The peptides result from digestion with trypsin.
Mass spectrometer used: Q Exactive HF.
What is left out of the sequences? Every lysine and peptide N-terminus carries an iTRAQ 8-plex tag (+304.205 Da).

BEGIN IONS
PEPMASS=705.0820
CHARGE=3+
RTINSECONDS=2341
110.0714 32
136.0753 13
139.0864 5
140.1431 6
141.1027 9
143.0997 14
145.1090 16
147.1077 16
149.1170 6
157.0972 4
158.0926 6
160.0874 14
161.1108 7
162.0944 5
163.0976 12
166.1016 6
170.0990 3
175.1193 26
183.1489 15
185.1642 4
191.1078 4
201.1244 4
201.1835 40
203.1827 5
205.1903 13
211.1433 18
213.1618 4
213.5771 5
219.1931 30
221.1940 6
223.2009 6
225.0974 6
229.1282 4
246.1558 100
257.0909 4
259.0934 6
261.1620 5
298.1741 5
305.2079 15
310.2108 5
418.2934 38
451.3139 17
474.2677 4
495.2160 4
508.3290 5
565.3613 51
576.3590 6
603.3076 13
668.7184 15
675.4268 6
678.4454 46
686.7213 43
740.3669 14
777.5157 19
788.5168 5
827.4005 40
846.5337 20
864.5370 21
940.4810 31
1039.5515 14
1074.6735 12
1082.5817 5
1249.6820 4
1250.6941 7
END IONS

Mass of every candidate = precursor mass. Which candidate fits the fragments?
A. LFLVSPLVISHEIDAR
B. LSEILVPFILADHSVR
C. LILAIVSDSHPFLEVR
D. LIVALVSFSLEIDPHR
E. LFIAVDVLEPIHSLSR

Candidate A.

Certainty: 99%
Peak assignments:
- y1 +R, 175.12
- y2 +A, 246.16
- y4 +ID, 474.27
- y5 +E, 603.31
- y6 +H, 740.37
- y7 +S, 827.40
- y8 +I, 940.48
- y9 +V, 1039.55
- y11 +PL, 1249.68
- b1 +L, 418.29
- b2 +F, 565.36
- b3 +L, 678.45
- b4 +V, 777.52
- b5 +S, 864.54
- b7 +PL, 1074.67
- y1-NH3, 158.09
- y2-NH3, 229.13
- b5-H2O, 846.53
- internal PL-CO, 183.15
- internal IS, 201.12
- internal PL, 211.14
- internal SH, 225.10
- internal SPL, 298.17
- internal PLV, 310.21
- internal HEID, 495.22
- imm(H), 110.07